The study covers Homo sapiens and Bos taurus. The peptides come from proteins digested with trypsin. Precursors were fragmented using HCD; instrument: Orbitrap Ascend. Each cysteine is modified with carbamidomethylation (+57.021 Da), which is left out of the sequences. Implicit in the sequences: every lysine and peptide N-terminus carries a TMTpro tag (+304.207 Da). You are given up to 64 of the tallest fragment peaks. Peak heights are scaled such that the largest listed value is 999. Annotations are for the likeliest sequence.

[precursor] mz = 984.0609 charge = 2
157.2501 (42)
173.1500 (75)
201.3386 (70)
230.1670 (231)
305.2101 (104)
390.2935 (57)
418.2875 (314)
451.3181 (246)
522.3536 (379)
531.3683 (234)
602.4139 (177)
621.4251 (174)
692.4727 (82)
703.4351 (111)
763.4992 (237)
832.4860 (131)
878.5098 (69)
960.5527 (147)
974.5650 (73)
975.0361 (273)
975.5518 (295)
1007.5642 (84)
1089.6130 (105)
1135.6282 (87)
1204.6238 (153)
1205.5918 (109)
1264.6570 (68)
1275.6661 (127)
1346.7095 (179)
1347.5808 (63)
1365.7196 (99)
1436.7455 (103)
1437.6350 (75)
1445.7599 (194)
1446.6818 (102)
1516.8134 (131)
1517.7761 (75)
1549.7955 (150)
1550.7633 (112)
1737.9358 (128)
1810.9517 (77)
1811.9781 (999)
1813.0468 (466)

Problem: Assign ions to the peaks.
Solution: 522.3536 [y2], 975.5518 [precursor-NH3++], 451.3181 [y1], 763.4992 [y5], 1445.7599 [b11], 1346.7095 [b10], 602.4139 [b3], 621.4251 [y3], 1204.6238 [b8], 960.5527 [b6], 1516.8134 [b12], 1275.6661 [b9], 1089.6130 [b7], 1436.7455 [y11], 1365.7196 [y10], 1135.6282 [y8], 1007.5642 [y7], 692.4727 [y4], 878.5098 [y6], 1264.6570 [y9]

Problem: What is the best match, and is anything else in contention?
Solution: LLATEQEDAAVAK
P(correct): 99%